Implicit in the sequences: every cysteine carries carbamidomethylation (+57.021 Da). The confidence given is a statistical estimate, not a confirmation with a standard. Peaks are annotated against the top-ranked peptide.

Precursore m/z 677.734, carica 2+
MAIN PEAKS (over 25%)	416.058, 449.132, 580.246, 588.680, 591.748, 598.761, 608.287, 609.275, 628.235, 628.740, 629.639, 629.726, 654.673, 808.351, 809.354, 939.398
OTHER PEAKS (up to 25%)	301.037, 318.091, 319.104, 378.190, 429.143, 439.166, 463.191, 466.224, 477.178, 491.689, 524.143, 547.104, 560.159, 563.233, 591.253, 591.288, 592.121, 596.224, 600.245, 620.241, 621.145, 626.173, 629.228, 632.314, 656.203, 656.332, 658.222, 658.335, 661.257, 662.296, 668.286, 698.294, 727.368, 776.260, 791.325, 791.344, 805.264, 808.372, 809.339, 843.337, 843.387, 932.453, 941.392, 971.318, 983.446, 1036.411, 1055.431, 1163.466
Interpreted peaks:
301.037 y(2)
547.104 y(4)
608.287 b(5)
808.351 b(7)
939.398 b(8)
318.091 y(3)-H3PO4
449.132 y(4)-H3PO4
591.253 b(5)-NH3
662.296 b(6)-NH3
791.325 b(7)-NH3
1036.411 b(9)-H2O
628.740 p-H3PO4²⁺
Top candidate: LHNENAEMDS(ph)D
Match confidence: 40%
Neutral mass: 1353.453 Da

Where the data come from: The sample comes from Homo sapiens. Peptides were generated by digestion with trypsin. Recorded on autoflex.